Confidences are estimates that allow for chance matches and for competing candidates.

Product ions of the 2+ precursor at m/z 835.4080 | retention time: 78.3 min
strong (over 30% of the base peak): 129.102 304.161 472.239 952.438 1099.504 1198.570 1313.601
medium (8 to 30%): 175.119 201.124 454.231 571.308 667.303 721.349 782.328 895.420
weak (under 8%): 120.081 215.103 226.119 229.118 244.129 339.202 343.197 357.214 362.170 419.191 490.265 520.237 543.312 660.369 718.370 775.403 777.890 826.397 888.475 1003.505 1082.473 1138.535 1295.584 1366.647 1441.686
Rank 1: DLKDVFGLDFTDER
Estimated confidence: 0.99
Monoisotopic mass: 1668.7995 Da
Precursor mass error: +1.2 ppm
Share of listed intensity explained: 89%
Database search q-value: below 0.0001
Residues the ladder does not order: none
Labelled peaks: {"175.119": "y1", "304.161": "y2", "419.191": "y3", "520.237": "y4", "667.303": "y5", "782.328": "y6", "895.420": "y7", "952.438": "y8", "1099.504": "y9", "1198.570": "y10", "1313.601": "y11", "1441.686": "y12", "721.349": "y12++", "777.890": "y13++", "229.118": "b2", "357.214": "b3", "472.239": "b4", "571.308": "b5", "718.370": "b6", "775.403": "b7", "888.475": "b8", "1003.505": "b9", "1366.647": "b12", "1082.473": "y9-NH3", "1295.584": "y11-H2O", "339.202": "b3-H2O", "454.231": "b4-H2O", "201.124": "a2", "543.312": "a5", "826.397": "precursor-H2O++", "215.103": "internal DV", "244.129": "internal KD", "343.197": "internal KDV", "362.170": "internal DVF", "490.265": "internal KDVF", "120.081": "immonium F"}

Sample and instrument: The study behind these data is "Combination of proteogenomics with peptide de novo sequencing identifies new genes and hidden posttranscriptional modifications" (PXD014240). Source species: Sordaria macrospora. Recorded for this sample: strain: R19027 (wild type); genotype: wild type; genome: PRJNA391581; material: mycelium; time: 7 days; medium: BMM liquid medium; method: trypsin digestion, pH 8. The peptides come from proteins digested with trypsin.